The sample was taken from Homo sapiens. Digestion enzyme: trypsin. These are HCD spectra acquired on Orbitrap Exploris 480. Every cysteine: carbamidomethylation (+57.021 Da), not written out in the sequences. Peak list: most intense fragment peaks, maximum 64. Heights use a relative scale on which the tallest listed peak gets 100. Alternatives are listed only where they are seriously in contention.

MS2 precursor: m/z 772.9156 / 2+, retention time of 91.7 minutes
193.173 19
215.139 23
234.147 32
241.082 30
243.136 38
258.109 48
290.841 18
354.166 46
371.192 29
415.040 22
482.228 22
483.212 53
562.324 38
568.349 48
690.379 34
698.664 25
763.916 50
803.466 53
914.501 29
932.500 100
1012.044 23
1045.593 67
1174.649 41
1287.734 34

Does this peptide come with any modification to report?
No reportable modification.

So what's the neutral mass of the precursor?
1543.817 Da, where the mass equals 2 times (m/z − 1.00728).

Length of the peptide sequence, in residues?
Length: 13 residues.

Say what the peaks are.
215.139 int(EL-CO) | 234.147 y2 | 241.082 b2-NH3 | 243.136 int(EL) | 258.109 b2 | 354.166 b3-NH3 | 371.192 b3 | 482.228 b4-H2O | 483.212 b4-NH3 | 562.324 y5 | 690.379 y6 | 763.916 parent-H2O^2 | 803.466 y7 | 914.501 y8-H2O | 932.500 y8 | 1045.593 y9 | 1174.649 y10 | 1287.734 y11

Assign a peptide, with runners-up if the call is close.
QELEIELQSQLSK (near certain)

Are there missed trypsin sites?
None were missed.